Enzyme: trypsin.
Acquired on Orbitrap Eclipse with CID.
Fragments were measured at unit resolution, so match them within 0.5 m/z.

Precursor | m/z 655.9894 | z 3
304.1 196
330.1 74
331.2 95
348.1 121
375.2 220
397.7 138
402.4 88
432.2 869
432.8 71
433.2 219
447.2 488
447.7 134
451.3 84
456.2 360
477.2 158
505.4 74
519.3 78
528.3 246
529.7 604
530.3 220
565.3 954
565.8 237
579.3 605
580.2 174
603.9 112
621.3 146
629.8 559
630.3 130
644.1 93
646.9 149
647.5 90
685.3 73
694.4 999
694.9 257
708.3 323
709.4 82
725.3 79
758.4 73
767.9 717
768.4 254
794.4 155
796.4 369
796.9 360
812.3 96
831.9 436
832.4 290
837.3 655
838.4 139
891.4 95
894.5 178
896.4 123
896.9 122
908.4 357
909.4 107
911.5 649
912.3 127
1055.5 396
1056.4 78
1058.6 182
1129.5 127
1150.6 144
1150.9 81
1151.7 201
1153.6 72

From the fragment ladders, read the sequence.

Precursor: m/z 655.9894; charge: 3+; neutral mass: 1964.946 Da.

y ions read from the C-terminal end; the starting point is water plus a proton (19.018):
y2 304.1: +285.1 = a gap consistent with E + R, or V + W
y3 375.2: +71.1 = A
y4 432.2: +57.0 = G
y5 579.3: +147.1 = F
y6 708.3: +129.0 = E
y7 837.3: +129.0 = E
y8 908.4: +71.1 = A
y9 1055.5: +147.1 = F
The whole peptide (MH+) lies 910.5 above the last y ion, matching a gap (residues unknown)

The b ladder begins at 1.007 (a proton) and is read from the N-terminus:
b? 725.3: +724.3 = a gap (residues unknown)
b? 812.3: +87.0 = S
b? 911.5: +99.2 = V
b? 1058.6: +147.1 = F
b? 1129.5: +70.9 = A

The steps fix [gap 724.3]SVFAEEFGA[gap 285.1], where a mass stands for residues that they leave open.

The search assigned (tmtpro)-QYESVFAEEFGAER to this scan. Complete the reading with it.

(tmtpro)-QYE weighs 724.372, for the gap of 724.3.
ER weighs 285.144, for the gap of 285.1.
Its calculated mass is 1964.944 Da, and the precursor gives 1964.946.

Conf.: secure
Peaks accounted for: y2 (304.1), y3 (375.2), y4 (432.2), y5 (579.3), y6 (708.3), y7 (837.3), y8 (908.4), y9 (1055.5), y9²⁺ (528.3), b3 (725.3), b4 (812.3), b5 (911.5), b6 (1058.6), b7 (1129.5), b7²⁺ (565.3), b8²⁺ (629.8), b9²⁺ (694.4), b11²⁺ (796.4), b12²⁺ (831.9), b13²⁺ (896.4), y8-NH3 (891.4), y9-H2O²⁺ (519.3), y13-H2O²⁺ (758.4), b4-H2O (794.4), b9-H2O²⁺ (685.3), y5+i (580.2), y6+i (709.4), y7+i (838.4), y8+i (909.4), b5+i (912.3), y9+i (1056.4)